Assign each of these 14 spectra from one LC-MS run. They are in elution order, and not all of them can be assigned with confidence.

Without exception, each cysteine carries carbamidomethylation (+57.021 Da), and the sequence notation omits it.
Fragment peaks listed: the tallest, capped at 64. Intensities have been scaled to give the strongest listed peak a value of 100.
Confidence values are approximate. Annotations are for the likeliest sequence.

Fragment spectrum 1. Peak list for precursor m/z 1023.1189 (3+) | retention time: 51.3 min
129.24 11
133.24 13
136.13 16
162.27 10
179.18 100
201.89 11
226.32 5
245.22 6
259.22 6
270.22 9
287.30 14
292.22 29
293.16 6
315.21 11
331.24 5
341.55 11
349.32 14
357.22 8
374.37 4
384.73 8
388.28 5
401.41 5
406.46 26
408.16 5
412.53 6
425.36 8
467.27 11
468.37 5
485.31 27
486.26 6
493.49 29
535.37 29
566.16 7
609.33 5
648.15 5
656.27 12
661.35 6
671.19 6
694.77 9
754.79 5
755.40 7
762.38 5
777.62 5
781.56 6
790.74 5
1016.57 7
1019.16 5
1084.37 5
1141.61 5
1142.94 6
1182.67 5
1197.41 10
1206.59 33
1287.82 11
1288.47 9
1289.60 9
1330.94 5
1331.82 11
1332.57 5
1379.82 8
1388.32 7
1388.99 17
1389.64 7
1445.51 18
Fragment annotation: [(179.18, "y1"), (292.22, "y2"), (349.32, "y3"), (406.46, "y4"), (493.49, "y5"), (656.27, "y6"), (485.31, "b5"), (781.56, "b8"), (790.74, "b17(2+)"), (1084.37, "b22(2+)"), (1141.61, "b23(2+)"), (1388.32, "b28(2+)"), (331.24, "y3-H2O"), (388.28, "y4-H2O"), (467.27, "b5-H2O"), (1197.41, "b24-H2O(2+)"), (1287.82, "b25(2+) or y11"), (136.13, "Y immonium"), (486.26, "b5 isotope")]
Sequences that fit:
  KSPATPQAKPDGAAGMAAEEEEDEYSGGLC via the M+1 peak (0.80)

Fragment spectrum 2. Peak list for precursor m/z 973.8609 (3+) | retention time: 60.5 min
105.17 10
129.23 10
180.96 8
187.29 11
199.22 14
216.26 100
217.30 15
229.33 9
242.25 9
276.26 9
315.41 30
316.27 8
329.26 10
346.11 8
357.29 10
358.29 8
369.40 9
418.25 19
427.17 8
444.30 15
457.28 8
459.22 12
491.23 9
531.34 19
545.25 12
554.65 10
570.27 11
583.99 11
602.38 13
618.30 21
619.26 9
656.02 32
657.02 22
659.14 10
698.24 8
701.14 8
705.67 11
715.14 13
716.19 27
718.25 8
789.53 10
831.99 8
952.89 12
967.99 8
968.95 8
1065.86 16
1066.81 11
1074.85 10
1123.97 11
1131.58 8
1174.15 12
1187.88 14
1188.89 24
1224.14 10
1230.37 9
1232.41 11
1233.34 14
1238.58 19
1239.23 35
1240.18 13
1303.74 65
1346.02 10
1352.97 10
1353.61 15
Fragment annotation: [(276.26, "y2"), (618.30, "y5"), (1074.85, "y9"), (656.02, "y11(2+)"), (831.99, "y15(2+)"), (952.89, "y17(2+)"), (1065.86, "y19(2+)"), (1187.88, "y21(2+)"), (216.26, "b2"), (315.41, "b3"), (444.30, "b4"), (545.25, "b5"), (789.53, "b7"), (1353.61, "b12"), (129.23, "y1-H2O"), (199.22, "b2-NH3"), (427.17, "b4-NH3"), (705.67, "y12(2+) or b13(2+)"), (967.99, "precursor-H2O(3+)"), (619.26, "y5 isotope")]
Sequences that fit:
  SQVETEDLILKPGVVHVIDIDRGEEK via the M+1 peak (0.85)

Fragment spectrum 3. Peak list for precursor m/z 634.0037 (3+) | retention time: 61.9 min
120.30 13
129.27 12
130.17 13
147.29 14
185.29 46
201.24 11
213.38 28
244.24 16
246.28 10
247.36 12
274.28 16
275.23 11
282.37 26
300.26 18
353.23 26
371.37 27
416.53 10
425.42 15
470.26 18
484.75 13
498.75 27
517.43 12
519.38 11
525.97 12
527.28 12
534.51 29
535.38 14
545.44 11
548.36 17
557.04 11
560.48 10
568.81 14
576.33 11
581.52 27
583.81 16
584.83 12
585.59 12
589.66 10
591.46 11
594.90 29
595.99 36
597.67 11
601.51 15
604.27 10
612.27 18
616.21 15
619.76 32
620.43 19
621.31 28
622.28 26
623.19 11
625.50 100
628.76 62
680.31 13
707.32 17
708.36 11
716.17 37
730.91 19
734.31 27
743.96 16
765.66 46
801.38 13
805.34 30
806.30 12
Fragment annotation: [(147.29, "y1"), (621.31, "y6"), (805.34, "y8"), (594.90, "y11(2+)"), (716.17, "y13(2+)"), (765.66, "y14(2+)"), (595.99, "y17(3+)"), (300.26, "b3"), (371.37, "b4"), (470.26, "b5"), (425.42, "b8(2+)"), (498.75, "b9(2+)"), (548.36, "b10(2+)"), (583.81, "b11(2+)"), (353.23, "b4-H2O"), (185.29, "a2"), (534.51, "y5 or y15(3+)"), (734.31, "y7 or b14(2+)"), (120.30, "F immonium"), (806.30, "y8 isotope")]
Sequences that fit:
  DPSAVAK[Carbamyl]HFVALSTNTAK (0.85)

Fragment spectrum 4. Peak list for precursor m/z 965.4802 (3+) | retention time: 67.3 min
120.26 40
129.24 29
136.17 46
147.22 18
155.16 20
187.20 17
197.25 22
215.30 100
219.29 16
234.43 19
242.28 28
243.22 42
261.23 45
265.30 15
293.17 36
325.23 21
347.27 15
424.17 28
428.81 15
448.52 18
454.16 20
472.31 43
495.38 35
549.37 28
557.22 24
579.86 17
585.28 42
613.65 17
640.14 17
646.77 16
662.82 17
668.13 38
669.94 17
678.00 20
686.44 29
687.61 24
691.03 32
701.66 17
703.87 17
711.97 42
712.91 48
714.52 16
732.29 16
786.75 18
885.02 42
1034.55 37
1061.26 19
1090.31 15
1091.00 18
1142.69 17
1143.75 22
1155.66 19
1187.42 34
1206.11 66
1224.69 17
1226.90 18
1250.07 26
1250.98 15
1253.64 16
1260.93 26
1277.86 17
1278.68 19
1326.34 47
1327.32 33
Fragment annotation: [(147.22, "y1"), (261.23, "y2"), (424.17, "y3"), (495.38, "y4"), (1142.69, "y9"), (691.03, "y11(2+)"), (1034.55, "y18(2+)"), (1091.00, "y19(2+)"), (1206.11, "y21(2+)"), (1250.07, "y22(2+)"), (885.02, "y24(3+)"), (243.22, "b2"), (585.28, "b6"), (714.52, "b7"), (701.66, "b14(2+)"), (129.24, "y1-H2O"), (215.30, "a2"), (686.44, "a7"), (1155.66, "y20(2+) or b12-H2O"), (136.17, "Y immonium")]
Sequences that fit:
  ELPGSTELTGSTN[Deamidated]LITHYNLEQAYNK (0.65)
  ELPGSTELTGSTNLITHYNLEQ[Deamidated]AYNK (0.10)
  ELPGSTELTGSTNLITHYN[Deamidated]LEQAYNK (0.10)

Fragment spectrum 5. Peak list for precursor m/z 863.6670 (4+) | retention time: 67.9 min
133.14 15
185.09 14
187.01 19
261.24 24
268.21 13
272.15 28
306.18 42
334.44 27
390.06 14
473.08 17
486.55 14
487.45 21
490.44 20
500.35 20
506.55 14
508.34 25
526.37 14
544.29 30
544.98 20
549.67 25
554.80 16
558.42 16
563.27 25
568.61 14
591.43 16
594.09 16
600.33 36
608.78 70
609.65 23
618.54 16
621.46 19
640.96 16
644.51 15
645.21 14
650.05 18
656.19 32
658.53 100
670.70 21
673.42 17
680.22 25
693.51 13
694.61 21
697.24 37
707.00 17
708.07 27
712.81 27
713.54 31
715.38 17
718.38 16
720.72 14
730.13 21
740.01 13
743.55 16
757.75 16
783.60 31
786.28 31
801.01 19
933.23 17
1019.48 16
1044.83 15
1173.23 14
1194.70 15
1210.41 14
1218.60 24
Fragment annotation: [(272.15, "y2"), (600.33, "y5"), (786.28, "y6"), (1194.70, "y10"), (783.60, "y13(2+)"), (594.09, "y15(3+)"), (656.19, "y17(3+)"), (1019.48, "y18(2+)"), (712.81, "y19(3+)"), (187.01, "b2"), (715.38, "b6"), (544.98, "b9(2+)"), (658.53, "b11(2+)"), (1173.23, "b21(2+)"), (697.24, "b6-H2O"), (740.01, "y12(2+) or y20-H2O(3+)")]
Sequences that fit:
  AN[Deamidated]EFHDVNCEVVAVSVDSHFSHLAWINTPR (0.55)
  ANEFHDVNCEVVAVSVDSHFSHLAWINTPR via the M+1 peak (0.40)

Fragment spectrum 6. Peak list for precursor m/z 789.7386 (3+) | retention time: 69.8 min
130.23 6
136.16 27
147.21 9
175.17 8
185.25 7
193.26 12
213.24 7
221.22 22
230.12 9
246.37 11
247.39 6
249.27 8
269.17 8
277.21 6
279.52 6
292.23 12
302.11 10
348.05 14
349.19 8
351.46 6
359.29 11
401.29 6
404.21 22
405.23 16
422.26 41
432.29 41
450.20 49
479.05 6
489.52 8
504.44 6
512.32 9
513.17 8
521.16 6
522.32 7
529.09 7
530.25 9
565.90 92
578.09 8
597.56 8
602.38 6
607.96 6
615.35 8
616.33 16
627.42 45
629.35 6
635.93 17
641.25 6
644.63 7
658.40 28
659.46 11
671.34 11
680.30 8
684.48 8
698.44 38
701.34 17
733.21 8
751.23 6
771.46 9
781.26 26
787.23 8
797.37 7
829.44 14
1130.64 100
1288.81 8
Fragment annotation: [(175.17, "y1"), (401.29, "y3"), (627.42, "y5"), (698.44, "y6"), (829.44, "y7"), (1130.64, "y10"), (565.90, "y10(2+)"), (616.33, "y11(2+)"), (1288.81, "y12"), (680.30, "y13(2+)"), (684.48, "y19(3+)"), (422.26, "b8(2+)"), (512.32, "y4-H2O"), (635.93, "y12-H2O(2+)"), (671.34, "y13-H2O(2+)"), (641.25, "b6-NH3"), (530.25, "y4 or b10-H2O(2+)"), (136.16, "Y immonium")]
Sequences that fit:
  EGQNKTKGYAGTPGFMAPELLR via the M+2 peak (0.80)
  EGQN[Deamidated]KTKGYAGTPGFMAPELLR via the M+1 peak (0.15)

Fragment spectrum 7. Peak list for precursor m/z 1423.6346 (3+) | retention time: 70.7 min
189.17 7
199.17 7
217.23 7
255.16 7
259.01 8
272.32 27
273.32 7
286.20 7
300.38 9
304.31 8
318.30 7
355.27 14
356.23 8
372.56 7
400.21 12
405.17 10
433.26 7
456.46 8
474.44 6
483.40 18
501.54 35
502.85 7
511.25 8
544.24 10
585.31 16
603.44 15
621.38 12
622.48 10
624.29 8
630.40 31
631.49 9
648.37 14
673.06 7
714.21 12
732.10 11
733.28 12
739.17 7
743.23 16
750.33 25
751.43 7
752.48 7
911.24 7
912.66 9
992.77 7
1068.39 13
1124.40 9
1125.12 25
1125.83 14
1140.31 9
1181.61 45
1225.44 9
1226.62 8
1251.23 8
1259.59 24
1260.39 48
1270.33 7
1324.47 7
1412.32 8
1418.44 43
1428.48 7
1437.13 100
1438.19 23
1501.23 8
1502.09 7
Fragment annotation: [(272.32, "y2"), (400.21, "y3"), (501.54, "y4"), (630.40, "y5"), (743.23, "y6"), (372.56, "y6(2+)"), (456.46, "y8(2+)"), (1181.61, "y21(2+)"), (1259.59, "y23(2+)"), (1437.13, "y26(2+)"), (1501.23, "y27(2+)"), (189.17, "b2"), (318.30, "b3"), (405.17, "b4"), (621.38, "b6"), (750.33, "b7"), (1068.39, "b19(2+)"), (255.16, "y2-NH3"), (483.40, "y4-H2O"), (603.44, "b6-H2O"), (1125.12, "y20(2+) or y30(3+)"), (631.49, "y5 isotope"), (751.43, "b7 isotope")]
Sequences that fit:
  TSESSEEFLEEEPEQGVIDFEDESGDKDAQ[Deamidated]PALETQPR (0.80)

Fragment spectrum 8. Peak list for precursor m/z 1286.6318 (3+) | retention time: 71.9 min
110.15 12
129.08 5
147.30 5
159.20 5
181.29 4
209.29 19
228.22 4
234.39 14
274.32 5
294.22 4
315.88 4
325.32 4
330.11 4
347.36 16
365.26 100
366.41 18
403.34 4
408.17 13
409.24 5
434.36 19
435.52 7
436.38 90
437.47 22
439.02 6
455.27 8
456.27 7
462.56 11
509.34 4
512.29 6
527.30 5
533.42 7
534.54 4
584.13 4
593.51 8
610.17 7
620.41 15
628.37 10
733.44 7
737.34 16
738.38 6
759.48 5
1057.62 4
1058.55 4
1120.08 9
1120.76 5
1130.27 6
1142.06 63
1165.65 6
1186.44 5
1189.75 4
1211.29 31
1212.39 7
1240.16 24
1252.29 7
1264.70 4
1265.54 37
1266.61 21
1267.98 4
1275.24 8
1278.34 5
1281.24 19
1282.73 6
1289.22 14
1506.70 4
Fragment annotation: [(147.30, "y1"), (234.39, "y2"), (347.36, "y3"), (434.36, "y4"), (620.41, "y6"), (1057.62, "y10"), (593.51, "y11(2+)"), (228.22, "b2"), (365.26, "b3"), (436.38, "b4"), (315.88, "b6(2+)"), (759.48, "b7"), (1142.06, "b31(3+)"), (110.15, "H immonium"), (159.20, "W immonium"), (366.41, "b3 isotope"), (435.52, "y4 isotope"), (437.47, "b4 isotope")]
Sequences that fit:
  VQHAPPEM[Oxidation]GPQPSAEASWQFFMSDKPLNLSVSLSK via the M+1 peak (0.40)
  VQHAPPEMGPQPSAEASWQFFM[Oxidation]SDKPLNLSVSLSK via the M+1 peak (0.35)
  VQHAPPEM[Oxidation]GPQPSAEASWQFFMSDKPLN[Deamidated]LSVSLSK (0.10)

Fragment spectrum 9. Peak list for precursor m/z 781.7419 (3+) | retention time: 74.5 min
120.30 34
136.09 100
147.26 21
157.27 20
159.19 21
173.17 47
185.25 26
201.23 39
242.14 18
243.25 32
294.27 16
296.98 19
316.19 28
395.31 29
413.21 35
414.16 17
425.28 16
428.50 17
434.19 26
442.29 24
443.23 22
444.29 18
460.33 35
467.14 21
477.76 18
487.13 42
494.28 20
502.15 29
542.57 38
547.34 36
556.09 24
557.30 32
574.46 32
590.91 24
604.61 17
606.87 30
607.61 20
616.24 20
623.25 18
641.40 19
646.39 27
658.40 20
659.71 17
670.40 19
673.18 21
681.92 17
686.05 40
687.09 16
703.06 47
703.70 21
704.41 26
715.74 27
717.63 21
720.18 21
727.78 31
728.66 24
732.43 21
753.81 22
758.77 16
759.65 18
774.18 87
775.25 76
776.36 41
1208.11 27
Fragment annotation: [(147.26, "y1"), (434.19, "y4"), (547.34, "y5"), (646.39, "y6"), (686.05, "y12(2+)"), (185.25, "b2"), (607.61, "b10(2+)"), (727.78, "b12(2+)"), (157.27, "a2")]
Sequences that fit:
  ALENQCQQQIQLIEVLSAEK via the M+1 peak (0.90)

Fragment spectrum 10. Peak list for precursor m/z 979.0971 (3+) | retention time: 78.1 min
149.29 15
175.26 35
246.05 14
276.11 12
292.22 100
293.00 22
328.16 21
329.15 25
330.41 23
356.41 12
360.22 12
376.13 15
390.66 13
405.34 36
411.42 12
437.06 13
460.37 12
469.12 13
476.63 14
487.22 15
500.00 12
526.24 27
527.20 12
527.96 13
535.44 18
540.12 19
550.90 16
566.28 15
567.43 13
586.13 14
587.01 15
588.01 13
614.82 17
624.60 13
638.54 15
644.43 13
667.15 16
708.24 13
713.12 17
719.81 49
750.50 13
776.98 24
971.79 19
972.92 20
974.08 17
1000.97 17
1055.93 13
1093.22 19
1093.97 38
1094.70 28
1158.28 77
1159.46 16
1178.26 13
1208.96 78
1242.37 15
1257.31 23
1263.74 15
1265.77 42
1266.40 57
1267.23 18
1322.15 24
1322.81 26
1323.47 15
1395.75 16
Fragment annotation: [(175.26, "y1"), (566.28, "y4"), (469.12, "y7(2+)"), (719.81, "y12(2+)"), (776.98, "y13(2+)"), (1093.97, "y19(2+)"), (1158.28, "y20(2+)"), (1208.96, "y21(2+)"), (1265.77, "y22(2+)"), (1322.15, "y23(2+)"), (292.22, "b2"), (405.34, "b3"), (1323.47, "b23(2+)"), (972.92, "precursor-H2O(3+)")]
Sequences that fit:
  MCINTEWGAFGDDGSLEDIRTEFDR via the M+1 peak (0.35)

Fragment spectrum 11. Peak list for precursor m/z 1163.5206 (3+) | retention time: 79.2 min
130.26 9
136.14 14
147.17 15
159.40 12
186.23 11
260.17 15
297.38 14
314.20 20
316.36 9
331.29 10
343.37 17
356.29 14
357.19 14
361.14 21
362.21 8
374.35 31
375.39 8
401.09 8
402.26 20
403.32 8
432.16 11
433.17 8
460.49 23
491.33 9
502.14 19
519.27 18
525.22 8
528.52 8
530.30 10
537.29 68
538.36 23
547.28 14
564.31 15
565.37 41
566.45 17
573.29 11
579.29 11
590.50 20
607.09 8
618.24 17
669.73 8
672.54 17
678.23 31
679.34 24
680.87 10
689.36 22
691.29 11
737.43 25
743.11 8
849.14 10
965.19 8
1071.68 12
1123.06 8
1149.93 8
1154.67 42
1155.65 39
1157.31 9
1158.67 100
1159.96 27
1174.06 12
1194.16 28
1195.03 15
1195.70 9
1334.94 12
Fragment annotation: [(147.17, "y1"), (260.17, "y2"), (374.35, "y3"), (537.29, "y4"), (737.43, "y6"), (1158.67, "y21(2+)"), (1194.16, "y22(2+)"), (361.14, "b3"), (356.29, "y3-H2O"), (357.19, "y3-NH3"), (519.27, "y4-H2O"), (1174.06, "b22-H2O(2+)"), (579.29, "a5"), (136.14, "Y immonium"), (375.39, "y3 isotope"), (538.36, "y4 isotope")]
Sequences that fit:
  SSWVM[Oxidation]TCAYAPSGN[Deamidated]YVACGGLDNICSIYNLK (0.45)
  SSWVM[Oxidation]TCAYAPSGNYVACGGLDN[Deamidated]ICSIYNLK (0.30)
  SSWVM[Oxidation]TCAYAPSGNYVACGGLDNICSIYNLK via the M+1 peak (0.05)

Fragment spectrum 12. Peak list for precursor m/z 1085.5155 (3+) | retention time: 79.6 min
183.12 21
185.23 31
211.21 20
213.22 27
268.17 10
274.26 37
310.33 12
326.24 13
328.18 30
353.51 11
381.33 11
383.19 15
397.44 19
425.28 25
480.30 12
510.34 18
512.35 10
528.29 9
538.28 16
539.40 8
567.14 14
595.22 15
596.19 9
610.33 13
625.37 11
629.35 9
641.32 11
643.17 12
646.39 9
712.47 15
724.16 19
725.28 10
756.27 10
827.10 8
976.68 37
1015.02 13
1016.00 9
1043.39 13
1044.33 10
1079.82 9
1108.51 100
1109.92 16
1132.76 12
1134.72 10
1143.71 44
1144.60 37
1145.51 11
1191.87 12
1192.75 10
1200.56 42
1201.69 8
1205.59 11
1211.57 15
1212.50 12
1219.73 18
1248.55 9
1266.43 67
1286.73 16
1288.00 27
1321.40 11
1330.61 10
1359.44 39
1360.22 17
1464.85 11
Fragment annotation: [(274.26, "y2"), (1108.51, "y19(2+)"), (1143.71, "y20(2+)"), (1200.56, "y21(2+)"), (1266.43, "y22(2+)"), (1330.61, "y23(2+)"), (1359.44, "y24(2+)"), (976.68, "y26(3+)"), (1015.02, "y27(3+)"), (213.22, "b2"), (328.18, "b3"), (425.28, "b4"), (538.28, "b5"), (595.22, "b6"), (629.35, "y5-H2O"), (1205.59, "b12-H2O"), (185.23, "a2"), (510.34, "a5"), (1079.82, "precursor-H2O(3+)")]
Sequences that fit:
  LVDPLGEMLAPSWEEHATCLASAEEQ[Deamidated]DVR (0.25)
  LVDPLGEMLAPSWEEHATCLASAEEQDVR via the M+1 peak (0.10)

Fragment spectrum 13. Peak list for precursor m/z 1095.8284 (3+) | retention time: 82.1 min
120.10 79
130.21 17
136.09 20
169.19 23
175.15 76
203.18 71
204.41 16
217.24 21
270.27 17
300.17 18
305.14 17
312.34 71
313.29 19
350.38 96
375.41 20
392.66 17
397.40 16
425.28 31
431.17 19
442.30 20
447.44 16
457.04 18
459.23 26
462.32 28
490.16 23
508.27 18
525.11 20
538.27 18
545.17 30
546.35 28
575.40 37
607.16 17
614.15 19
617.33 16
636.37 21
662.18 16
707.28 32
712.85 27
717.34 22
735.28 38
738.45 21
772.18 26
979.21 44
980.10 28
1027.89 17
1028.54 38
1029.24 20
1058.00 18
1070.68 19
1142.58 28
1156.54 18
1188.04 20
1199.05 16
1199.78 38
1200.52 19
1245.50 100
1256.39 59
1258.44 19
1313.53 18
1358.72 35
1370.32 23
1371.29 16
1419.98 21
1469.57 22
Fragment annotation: [(175.15, "y1"), (375.41, "y3"), (462.32, "y4"), (575.40, "y5"), (738.45, "y6"), (1156.54, "y10"), (636.37, "y11(2+)"), (1142.58, "y19(2+)"), (1199.78, "y20(2+)"), (1256.39, "y21(2+)"), (1313.53, "y22(2+)"), (1028.54, "y26(3+)"), (203.18, "b2"), (350.38, "b3"), (270.27, "y2-H2O"), (120.10, "F immonium"), (136.09, "Y immonium")]
Sequences that fit:
  MAFPVDLLDNCTHEELEN[Deamidated]SSEDYLSSLR (0.60)
  MAFPVDLLDN[Deamidated]CTHEELENSSEDYLSSLR (0.30)

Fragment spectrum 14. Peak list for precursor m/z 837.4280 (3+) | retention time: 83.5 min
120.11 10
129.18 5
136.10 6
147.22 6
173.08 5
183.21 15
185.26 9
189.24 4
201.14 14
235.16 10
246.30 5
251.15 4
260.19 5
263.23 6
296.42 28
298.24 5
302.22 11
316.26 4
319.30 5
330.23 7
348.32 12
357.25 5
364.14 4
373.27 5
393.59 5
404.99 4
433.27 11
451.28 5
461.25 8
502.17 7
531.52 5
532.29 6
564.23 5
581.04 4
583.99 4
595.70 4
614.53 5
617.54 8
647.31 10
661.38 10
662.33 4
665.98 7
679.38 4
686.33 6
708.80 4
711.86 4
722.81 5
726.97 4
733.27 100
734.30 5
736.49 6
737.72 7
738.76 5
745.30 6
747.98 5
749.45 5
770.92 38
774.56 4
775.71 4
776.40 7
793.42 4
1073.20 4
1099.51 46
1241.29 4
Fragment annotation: [(147.22, "y1"), (260.19, "y2"), (747.98, "y13(2+)"), (776.40, "y14(2+)"), (1099.51, "y20(2+)"), (733.27, "y20(3+)"), (770.92, "y21(3+)"), (201.14, "b2"), (661.38, "b6"), (774.56, "b7"), (129.18, "y1-H2O"), (183.21, "b2-H2O"), (173.08, "a2"), (617.54, "y5 or y17(3+)"), (120.11, "F immonium"), (136.10, "Y immonium"), (662.33, "b6 isotope")]
Sequences that fit:
  VTLPSYLANGGDGFQ[Deamidated]MIKDELLK (0.60)
  VTLPSYLAN[Deamidated]GGDGFQMIKDELLK (0.30)

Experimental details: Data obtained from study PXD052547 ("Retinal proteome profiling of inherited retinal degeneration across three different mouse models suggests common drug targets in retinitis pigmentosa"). The material is from Mus musculus. Sample conditions: material: retina; genotype: RhoP23H/WT heterozygous; health: retinitis pigmentosa model (autosomal dominant). Digested with trypsin. Run on Orbitrap Fusion Lumos, fragmented with HCD. MS2 resolution: low (0.5 m/z tolerance).